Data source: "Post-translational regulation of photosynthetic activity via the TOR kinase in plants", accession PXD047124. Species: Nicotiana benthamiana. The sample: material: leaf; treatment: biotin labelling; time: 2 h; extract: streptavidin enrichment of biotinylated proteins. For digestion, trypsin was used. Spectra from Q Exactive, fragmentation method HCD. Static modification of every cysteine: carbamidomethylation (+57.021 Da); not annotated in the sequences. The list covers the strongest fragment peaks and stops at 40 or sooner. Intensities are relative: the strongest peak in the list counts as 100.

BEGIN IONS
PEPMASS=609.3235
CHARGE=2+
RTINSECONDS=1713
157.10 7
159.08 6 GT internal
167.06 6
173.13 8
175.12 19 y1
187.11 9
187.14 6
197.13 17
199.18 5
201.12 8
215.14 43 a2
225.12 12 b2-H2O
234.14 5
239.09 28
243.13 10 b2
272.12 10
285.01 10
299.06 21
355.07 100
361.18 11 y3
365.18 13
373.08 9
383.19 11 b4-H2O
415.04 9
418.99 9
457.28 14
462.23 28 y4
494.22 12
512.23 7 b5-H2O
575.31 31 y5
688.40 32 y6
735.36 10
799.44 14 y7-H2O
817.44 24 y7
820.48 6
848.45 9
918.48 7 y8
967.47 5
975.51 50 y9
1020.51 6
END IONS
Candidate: ELGTELLTGER (confidence 99%)
Molecular formula: C51H88N14O20 | Calculated monoisotopic mass: 1216.6299 Da | Error: +2.1 ppm | Backbone bonds with an ion: 8 of 10 | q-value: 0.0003 | Source protein: Phenylalanine ammonia-lyase (LOC104218178, A0A1U7VY30) | Location: 668-678 | Precursor neutral mass: 1216.632 Da